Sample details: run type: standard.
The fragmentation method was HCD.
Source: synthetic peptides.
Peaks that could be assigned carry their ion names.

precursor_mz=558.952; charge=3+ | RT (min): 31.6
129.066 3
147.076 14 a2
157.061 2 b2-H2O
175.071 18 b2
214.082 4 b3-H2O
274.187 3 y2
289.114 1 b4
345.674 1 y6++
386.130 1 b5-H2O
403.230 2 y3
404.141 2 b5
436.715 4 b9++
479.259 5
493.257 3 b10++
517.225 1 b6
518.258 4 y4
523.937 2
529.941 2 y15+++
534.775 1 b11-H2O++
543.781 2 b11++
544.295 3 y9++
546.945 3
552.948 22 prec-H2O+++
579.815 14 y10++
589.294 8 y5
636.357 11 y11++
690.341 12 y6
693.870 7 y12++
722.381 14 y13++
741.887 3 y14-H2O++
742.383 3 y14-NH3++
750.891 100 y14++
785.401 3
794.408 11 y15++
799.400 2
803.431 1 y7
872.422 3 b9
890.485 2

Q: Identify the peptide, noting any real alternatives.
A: SSGGDIARQLTADEVR
P(correct): 0.99
Other candidates: none found